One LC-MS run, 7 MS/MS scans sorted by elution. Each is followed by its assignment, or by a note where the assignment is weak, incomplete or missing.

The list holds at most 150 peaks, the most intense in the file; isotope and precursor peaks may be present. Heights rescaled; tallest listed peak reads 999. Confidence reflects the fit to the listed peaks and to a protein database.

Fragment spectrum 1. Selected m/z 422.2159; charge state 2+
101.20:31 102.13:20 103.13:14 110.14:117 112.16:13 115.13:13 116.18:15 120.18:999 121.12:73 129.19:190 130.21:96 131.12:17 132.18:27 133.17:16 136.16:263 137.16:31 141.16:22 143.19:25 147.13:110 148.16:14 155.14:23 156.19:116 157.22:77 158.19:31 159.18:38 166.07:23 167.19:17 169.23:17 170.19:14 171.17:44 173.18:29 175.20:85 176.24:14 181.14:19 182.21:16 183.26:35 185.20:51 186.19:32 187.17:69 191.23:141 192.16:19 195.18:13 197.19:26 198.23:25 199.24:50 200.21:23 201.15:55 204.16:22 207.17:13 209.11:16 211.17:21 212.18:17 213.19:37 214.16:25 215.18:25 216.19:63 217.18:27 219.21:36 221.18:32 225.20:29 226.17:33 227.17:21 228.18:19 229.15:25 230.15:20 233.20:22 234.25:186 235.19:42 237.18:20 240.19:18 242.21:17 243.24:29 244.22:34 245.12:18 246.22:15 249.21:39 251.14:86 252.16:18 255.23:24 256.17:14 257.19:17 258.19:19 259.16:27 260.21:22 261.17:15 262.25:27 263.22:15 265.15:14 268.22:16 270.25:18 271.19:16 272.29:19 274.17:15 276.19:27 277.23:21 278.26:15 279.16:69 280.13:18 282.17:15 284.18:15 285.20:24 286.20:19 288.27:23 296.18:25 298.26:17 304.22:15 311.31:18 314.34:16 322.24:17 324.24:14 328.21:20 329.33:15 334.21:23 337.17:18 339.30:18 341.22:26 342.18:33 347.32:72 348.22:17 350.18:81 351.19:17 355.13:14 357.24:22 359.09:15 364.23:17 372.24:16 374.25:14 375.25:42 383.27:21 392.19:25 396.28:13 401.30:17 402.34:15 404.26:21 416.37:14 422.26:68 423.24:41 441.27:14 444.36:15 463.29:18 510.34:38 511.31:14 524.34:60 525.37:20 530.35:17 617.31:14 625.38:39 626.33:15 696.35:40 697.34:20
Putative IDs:
1. FADYLSK (85%)
Mods: none
Monoisotopic mass: 842.4174 Da
Explained intensity: 21%
Neutral mass: 842.417 Da
Residues the ladder does not order: none
Ion assignments: 147.13 (y1), 234.25 (y2), 347.32 (y3), 510.34 (y4), 625.38 (y5), 696.35 (y6), 219.21 (b2), 334.21 (b3), 129.19 (y1-H2O), 201.15 (b2-H2O), 191.23 (a2), 136.16 (immonium Y), 511.31 (y4 isotope), 626.33 (y5 isotope)

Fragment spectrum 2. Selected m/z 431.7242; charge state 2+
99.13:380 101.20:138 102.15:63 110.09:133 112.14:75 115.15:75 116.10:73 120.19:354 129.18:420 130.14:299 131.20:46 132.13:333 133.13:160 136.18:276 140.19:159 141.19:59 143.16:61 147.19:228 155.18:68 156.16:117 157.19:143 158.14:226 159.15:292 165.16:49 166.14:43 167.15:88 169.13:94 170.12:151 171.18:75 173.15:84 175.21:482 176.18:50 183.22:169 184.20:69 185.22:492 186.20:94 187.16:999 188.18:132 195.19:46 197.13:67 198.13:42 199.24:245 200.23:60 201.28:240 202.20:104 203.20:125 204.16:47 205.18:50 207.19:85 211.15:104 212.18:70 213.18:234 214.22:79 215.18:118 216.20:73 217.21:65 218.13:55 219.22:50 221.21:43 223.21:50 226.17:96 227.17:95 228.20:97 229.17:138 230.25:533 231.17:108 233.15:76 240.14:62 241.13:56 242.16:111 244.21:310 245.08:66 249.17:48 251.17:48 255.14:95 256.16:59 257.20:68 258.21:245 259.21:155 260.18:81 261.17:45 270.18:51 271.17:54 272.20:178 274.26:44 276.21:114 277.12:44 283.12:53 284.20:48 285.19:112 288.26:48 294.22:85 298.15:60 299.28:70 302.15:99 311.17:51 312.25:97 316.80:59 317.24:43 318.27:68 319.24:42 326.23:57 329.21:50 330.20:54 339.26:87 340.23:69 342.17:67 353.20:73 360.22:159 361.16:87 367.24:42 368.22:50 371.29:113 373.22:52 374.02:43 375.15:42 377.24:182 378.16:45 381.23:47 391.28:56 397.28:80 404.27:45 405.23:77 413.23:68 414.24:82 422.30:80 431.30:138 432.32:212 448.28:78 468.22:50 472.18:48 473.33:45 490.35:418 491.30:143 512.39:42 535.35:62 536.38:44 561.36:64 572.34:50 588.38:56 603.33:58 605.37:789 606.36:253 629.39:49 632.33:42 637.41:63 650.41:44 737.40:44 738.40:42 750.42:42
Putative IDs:
1. AWDITTR (85%)
Mods: none
Monoisotopic mass: 861.4345 Da
Explained intensity: 23%
Neutral mass: 861.434 Da
Residues the ladder does not order: A1-W2
Ion assignments: 175.21 (y1), 276.21 (y2), 377.24 (y3), 490.35 (y4), 605.37 (y5), 258.21 (b2), 373.22 (b3), 157.19 (y1-H2O), 158.14 (y1-NH3), 360.22 (y3-NH3), 588.38 (y5-NH3), 240.14 (b2-H2O), 230.25 (a2), 159.15 (immonium W), 378.16 (y3 isotope), 491.30 (y4 isotope), 606.36 (y5 isotope)

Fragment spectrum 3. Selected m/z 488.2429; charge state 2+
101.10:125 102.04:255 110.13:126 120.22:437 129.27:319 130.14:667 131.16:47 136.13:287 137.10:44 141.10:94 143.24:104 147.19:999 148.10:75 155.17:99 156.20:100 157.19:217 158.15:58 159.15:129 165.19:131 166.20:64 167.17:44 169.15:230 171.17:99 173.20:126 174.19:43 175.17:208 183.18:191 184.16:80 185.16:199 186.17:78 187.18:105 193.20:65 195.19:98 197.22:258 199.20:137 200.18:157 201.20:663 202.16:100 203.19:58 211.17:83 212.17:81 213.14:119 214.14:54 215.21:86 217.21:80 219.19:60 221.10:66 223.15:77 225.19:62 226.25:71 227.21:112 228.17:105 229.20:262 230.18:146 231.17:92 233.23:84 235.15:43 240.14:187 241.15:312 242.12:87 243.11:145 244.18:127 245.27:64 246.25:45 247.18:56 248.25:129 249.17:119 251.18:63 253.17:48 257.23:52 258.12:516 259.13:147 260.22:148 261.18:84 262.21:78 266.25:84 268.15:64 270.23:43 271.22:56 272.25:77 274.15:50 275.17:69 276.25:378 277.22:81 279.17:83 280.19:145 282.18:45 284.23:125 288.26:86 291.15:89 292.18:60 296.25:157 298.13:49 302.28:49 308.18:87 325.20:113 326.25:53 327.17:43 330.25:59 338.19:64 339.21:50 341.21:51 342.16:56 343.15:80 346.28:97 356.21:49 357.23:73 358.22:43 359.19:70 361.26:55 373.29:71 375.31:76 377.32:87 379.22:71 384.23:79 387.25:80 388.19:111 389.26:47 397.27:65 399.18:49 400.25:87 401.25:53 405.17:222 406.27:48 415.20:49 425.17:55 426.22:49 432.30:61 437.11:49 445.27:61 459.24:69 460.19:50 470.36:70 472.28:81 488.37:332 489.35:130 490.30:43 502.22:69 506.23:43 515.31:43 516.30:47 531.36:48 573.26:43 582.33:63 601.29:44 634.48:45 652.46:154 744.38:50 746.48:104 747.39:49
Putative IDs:
1. FQEPVVEQ (45%)
Neutral mass: 974.471 Da
Ion assignments: 147.19 (y1), 375.31 (y3), 405.17 (b3), 502.22 (b4), 601.29 (b5), 129.27 (y1-H2O), 258.12 (b2-H2O), 387.25 (b3-H2O), 388.19 (b3-NH3), 248.25 (a2), 377.32 (a3), 276.25 (y2 or b2), 406.27 (b3 isotope)

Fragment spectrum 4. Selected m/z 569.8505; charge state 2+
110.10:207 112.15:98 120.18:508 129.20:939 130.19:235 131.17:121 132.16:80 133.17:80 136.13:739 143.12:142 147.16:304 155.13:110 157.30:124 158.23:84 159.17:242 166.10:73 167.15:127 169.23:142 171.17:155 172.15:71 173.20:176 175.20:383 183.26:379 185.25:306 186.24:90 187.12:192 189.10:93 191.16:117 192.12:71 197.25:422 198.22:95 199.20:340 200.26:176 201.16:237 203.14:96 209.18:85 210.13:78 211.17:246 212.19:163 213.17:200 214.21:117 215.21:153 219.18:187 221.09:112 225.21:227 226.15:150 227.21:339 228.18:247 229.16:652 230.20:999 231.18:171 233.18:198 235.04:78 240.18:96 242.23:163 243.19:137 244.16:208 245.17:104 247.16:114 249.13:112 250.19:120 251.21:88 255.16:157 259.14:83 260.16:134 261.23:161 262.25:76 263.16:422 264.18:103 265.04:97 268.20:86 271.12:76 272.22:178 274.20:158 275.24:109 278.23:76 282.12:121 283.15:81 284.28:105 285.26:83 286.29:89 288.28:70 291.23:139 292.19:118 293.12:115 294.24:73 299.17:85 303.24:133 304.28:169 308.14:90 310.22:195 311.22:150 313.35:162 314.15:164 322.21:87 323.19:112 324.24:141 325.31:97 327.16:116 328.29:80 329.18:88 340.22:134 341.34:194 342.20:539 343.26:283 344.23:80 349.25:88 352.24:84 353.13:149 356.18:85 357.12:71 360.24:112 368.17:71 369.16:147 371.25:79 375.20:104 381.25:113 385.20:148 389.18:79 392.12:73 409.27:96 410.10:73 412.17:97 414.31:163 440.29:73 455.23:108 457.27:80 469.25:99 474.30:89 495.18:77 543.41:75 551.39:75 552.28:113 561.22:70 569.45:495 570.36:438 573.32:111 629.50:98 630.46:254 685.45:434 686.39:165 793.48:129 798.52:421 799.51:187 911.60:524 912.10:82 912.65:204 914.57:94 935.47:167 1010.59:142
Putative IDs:
1. KVILGNELPR (99%)
Mods: none
Monoisotopic mass: 1137.6870 Da
Explained intensity: 12%
Neutral mass: 1137.686 Da
Residues the ladder does not order: G5-L8
Ion assignments: 175.20 (y1), 272.22 (y2), 685.45 (y6), 798.52 (y7), 911.60 (y8), 1010.59 (y9), 341.34 (b3), 211.17 (b2-NH3), 324.24 (b3-NH3), 313.35 (a3), 686.39 (y6 isotope), 799.51 (y7 isotope)

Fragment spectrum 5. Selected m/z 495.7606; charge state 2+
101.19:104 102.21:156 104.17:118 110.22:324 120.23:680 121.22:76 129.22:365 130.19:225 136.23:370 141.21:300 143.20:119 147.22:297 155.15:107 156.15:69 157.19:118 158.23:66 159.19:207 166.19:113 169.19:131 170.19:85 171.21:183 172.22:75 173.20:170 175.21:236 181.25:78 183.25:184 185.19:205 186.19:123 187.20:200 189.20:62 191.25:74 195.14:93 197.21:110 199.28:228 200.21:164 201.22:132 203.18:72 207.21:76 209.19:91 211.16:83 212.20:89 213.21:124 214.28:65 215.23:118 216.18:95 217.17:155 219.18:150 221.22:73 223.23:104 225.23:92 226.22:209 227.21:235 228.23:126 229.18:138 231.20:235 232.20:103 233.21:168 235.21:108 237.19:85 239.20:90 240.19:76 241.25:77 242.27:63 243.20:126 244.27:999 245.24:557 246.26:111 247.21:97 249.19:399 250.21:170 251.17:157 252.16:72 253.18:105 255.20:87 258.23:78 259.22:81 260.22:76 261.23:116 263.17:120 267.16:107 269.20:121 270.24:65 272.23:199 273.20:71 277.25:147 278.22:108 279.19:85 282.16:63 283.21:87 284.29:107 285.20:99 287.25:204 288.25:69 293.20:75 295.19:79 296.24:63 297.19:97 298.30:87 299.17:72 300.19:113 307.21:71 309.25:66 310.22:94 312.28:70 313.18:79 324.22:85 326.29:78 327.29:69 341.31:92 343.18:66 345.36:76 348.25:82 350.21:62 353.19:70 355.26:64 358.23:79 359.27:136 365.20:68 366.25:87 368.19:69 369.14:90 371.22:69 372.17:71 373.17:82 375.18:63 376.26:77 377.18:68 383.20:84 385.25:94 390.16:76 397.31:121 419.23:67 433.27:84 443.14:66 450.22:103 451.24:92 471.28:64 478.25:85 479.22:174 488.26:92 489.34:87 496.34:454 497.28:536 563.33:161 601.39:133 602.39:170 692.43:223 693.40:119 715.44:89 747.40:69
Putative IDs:
1. EFILEDPK (85%)
2. FEIELDPK (5%)
Another sequence also explains some of the peaks.
Mods: none
Monoisotopic mass: 989.5070 Da
Explained intensity: 17%
Neutral mass: 989.507 Da
Residues the ladder does not order: E1-F2
Ion assignments, assuming the first: 147.22 (y1), 244.27 (y2), 359.27 (y3), 488.26 (y4), 601.39 (y5), 277.25 (b2), 390.16 (b3), 747.40 (b6), 129.22 (y1-H2O), 372.17 (b3-H2O), 249.19 (a2), 120.23 (immonium F)

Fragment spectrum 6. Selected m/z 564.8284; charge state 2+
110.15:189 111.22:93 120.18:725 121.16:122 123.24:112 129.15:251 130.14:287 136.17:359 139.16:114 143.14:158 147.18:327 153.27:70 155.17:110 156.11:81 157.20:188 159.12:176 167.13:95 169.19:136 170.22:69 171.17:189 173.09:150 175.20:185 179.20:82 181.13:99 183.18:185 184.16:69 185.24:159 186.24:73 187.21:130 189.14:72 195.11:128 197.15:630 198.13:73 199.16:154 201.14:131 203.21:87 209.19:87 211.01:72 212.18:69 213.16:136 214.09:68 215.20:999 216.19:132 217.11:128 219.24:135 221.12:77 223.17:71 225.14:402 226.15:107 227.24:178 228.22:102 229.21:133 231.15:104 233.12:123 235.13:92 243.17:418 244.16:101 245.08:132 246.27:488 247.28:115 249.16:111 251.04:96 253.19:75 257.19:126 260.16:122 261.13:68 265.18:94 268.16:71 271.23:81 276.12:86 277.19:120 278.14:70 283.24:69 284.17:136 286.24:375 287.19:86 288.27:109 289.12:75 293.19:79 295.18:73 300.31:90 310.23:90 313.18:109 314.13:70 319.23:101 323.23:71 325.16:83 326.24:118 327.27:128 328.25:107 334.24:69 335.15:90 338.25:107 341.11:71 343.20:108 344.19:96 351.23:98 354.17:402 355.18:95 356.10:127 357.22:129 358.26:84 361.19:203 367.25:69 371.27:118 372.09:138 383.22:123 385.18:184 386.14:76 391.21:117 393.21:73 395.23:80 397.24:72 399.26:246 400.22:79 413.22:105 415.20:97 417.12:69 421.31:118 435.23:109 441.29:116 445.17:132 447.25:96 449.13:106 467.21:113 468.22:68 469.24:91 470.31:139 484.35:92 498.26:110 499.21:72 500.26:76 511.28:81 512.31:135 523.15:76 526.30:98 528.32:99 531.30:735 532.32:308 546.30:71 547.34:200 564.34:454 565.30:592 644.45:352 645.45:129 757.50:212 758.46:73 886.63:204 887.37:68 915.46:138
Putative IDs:
1. ELELLGLDVK (99%)
Mods: none
Monoisotopic mass: 1127.6438 Da
Explained intensity: 27%
Neutral mass: 1127.642 Da
Residues the ladder does not order: E1-L2, G6-L7
Ion assignments: 147.18 (y1), 246.27 (y2), 361.19 (y3), 531.30 (y5), 644.45 (y6), 757.50 (y7), 886.63 (y8), 243.17 (b2), 129.15 (y1-H2O), 130.14 (y1-NH3), 229.21 (y2-NH3), 343.20 (y3-H2O), 225.14 (b2-H2O), 354.17 (b3-H2O), 215.20 (a2), 355.18 (b3-H2O isotope), 532.32 (y5 isotope), 645.45 (y6 isotope), 758.46 (y7 isotope)

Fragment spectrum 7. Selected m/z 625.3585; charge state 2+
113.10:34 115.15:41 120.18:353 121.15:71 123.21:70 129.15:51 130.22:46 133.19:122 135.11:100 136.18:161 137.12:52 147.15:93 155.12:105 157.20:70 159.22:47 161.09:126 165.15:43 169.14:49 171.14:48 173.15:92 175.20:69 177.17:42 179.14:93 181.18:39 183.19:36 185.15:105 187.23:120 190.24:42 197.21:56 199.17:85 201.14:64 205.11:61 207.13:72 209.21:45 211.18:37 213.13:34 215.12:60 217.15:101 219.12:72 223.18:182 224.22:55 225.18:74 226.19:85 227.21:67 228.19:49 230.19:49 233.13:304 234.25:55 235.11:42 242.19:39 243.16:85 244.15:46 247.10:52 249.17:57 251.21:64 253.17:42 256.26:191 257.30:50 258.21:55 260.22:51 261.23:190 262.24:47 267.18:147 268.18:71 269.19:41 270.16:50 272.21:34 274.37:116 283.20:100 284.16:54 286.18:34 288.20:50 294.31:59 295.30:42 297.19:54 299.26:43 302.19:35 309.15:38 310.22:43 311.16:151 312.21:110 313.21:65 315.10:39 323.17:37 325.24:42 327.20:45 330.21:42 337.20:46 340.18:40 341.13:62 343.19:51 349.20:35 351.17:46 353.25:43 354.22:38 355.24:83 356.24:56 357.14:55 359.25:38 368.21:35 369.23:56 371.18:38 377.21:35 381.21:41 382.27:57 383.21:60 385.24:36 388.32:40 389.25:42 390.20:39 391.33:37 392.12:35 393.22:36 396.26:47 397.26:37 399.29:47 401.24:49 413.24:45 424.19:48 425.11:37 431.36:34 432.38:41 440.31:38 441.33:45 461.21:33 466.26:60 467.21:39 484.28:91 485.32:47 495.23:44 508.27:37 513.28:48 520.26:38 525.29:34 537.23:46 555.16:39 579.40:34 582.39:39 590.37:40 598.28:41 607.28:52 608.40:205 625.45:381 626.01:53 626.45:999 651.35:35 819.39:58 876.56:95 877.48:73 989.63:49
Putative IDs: no peptide assigned
Neutral mass: 1248.702 Da

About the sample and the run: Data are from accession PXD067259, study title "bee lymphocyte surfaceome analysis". The analysed material came from Apis mellifera. The study maps the cell surface proteome (surfaceome) of honey bee hemocytes to catalogue proteins that mediate immune cell interactions. Hemocytes were shaved with trypsin to release surface peptides, which were analysed by shotgun proteomics alongside transcriptomics. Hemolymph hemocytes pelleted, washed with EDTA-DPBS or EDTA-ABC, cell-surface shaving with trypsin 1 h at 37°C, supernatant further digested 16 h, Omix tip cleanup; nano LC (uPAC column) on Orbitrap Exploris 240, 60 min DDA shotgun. The sample: material: hemocytes; extract: cell-surface tryptic shaving peptides. The digest was prepared with trypsin. The spectra come from Orbitrap Exploris 240, and fragmentation was by HCD. Fragment tolerance: 0.5 m/z.